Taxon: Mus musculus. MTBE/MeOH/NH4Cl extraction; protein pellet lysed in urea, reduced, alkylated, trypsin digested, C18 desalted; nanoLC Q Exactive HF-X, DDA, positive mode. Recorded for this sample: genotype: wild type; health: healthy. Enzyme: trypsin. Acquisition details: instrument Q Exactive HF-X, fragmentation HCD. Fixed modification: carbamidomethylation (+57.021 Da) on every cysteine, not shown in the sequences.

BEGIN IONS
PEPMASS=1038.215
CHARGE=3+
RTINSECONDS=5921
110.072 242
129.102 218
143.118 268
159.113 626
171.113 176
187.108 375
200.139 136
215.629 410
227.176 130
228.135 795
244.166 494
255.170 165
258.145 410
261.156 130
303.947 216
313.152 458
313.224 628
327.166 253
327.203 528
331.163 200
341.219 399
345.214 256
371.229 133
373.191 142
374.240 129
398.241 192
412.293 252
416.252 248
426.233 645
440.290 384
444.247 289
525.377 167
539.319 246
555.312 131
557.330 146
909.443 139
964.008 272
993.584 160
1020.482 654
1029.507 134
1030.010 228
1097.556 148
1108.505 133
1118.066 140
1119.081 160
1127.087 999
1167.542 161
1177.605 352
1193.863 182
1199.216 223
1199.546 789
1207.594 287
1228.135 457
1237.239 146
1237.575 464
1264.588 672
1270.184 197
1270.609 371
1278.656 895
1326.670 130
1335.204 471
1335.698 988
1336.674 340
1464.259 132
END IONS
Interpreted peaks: y2 (244.166), y3 (345.214), y9 (1097.556), y16^2+ (964.008), y19^2+ (1127.087), y20^2+ (1177.605), y21^2+ (1228.135), y22^2+ (1278.656), y23^2+ (1335.204), b2 (187.108), b4 (331.163), b5 (444.247), b6 (557.330), y1-18 (129.102), y3-18 (327.203), y4-18 (440.290), y23-17^2+ (1326.670), b4-18 (313.152), b5-18 (426.233), b6-18 (539.319), a2 (159.113), a5 (416.252), int GL-28 (143.118), int GL (171.113), int LL (227.176), int SGL (258.145), int TPQ (327.166), int SGLL (371.229), y23^2+ 13C (1335.698)
Proposed peptides:
  SVSGLLTTTPQTPIKTENFNNFYTLTPK	highly likely
Calculated monoisotopic mass: 3111.6128 Da
Matched intensity: 53%
Backbone bonds with an ion: 11 of 27
Organism: Mus musculus
Neutral mass: 3111.623 Da
Residues whose order the peaks leave open: S1-V2, S3-G4, P10-T12, P13-F19, N20-L25, P27-K28